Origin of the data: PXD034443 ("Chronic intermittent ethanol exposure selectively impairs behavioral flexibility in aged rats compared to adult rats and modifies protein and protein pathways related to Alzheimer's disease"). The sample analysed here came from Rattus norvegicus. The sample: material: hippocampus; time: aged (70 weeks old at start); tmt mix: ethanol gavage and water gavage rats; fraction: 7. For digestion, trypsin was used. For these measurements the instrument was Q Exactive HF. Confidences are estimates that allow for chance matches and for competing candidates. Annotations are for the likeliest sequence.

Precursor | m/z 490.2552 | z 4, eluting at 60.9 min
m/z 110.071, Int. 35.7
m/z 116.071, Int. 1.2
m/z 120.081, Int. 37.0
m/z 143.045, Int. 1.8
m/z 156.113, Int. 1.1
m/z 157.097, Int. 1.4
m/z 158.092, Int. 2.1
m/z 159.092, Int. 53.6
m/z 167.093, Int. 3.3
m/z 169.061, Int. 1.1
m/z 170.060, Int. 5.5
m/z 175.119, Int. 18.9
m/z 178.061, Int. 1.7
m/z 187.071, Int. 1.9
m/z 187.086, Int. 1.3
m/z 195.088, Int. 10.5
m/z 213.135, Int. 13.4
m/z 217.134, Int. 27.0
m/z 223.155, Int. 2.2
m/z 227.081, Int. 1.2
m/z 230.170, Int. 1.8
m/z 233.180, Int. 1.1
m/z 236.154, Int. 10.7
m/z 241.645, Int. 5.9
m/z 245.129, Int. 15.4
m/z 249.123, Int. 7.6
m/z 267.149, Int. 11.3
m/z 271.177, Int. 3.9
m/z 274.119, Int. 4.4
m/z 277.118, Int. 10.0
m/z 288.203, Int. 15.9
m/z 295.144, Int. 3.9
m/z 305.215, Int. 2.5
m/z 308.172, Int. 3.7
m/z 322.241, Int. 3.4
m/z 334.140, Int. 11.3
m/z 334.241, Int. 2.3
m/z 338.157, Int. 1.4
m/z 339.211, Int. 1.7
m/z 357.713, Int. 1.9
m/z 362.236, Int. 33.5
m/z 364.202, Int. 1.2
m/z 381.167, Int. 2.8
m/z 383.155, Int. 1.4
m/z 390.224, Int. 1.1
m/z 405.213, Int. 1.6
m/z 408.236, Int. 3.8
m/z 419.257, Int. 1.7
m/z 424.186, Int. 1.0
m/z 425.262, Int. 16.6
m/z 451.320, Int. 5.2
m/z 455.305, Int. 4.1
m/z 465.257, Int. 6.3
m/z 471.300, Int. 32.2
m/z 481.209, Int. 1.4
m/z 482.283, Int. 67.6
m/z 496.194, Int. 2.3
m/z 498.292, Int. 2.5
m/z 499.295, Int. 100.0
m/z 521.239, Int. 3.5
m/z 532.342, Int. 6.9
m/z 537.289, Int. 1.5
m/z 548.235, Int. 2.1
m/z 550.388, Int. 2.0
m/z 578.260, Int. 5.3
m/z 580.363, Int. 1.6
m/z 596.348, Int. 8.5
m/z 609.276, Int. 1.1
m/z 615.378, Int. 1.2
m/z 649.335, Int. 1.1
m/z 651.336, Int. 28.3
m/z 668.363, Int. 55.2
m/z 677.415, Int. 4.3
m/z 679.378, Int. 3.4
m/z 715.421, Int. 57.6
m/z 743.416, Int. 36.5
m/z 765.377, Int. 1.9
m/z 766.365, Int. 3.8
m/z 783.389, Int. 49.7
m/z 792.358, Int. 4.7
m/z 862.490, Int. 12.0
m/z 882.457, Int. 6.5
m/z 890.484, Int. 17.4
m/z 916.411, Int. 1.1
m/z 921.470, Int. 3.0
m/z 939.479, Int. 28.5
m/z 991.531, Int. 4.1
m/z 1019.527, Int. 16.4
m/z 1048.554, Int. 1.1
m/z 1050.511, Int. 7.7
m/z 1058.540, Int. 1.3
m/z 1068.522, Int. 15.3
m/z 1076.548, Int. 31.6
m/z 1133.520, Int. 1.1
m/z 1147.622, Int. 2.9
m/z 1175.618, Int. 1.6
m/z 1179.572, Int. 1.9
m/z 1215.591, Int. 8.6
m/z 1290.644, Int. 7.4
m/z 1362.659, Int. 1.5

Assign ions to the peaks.
Imm-H 110.071, Imm-F 120.081, internal GV 157.097, y1-NH3 158.092, Imm-W 159.092, internal GH-CO 167.093, internal EG-H2O 169.061, y1 175.119, internal EG 187.071, internal GH 195.088, y3(2+) 213.135, internal PF-CO 217.134, y4(2+) 241.645, internal PF 245.129, internal FE-CO 249.123, internal FF-CO 267.149, y2-NH3 271.177, internal FE 277.118, y2 288.203, internal FF 295.144, tag ion 305.215, internal GHI 308.172, internal FEG 334.140, a1 334.241, b1 362.236, internal WGH 381.167, y3-NH3 408.236, internal FFE 424.186, y3 425.262, y4-NH3 465.257, a2 471.300, internal FFEG 481.209, y4 482.283, internal DWGH 496.194, b2 499.295, internal PFFE 521.239, internal PFFEG 578.260, b3 596.348, y5-NH3 651.336, y5 668.363, a4 715.421, b4 743.416, y6-H2O 765.377, y6-NH3 766.365, y6 783.389, a5 862.490, y7 882.457, b5 890.484, y8-H2O 921.470, y8 939.479, a6 991.531, b6 1019.527, a7 1048.554, y9-H2O 1050.511, b7-H2O 1058.540, y9 1068.522, b7 1076.548, a8 1147.622, b8 1175.618, y10 1215.591, b9 1290.644, y11 1362.659

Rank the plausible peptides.
(+304.21)-GHPFFEGVDWGHIR, probability 99%

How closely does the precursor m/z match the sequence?
We calculate m/z 490.2553, so the error is -0.1 ppm.

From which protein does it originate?
non-specific serine/threonine protein kinase (Stk38l, A0ABK0LVI7), residues 388 to 401.

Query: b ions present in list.
b1, b2, b3, b4, b5, b6, b7, b8 and b9.

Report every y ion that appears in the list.
y1, y2, y3, y4, y5, y6, y7, y8, y9, y10 and y11.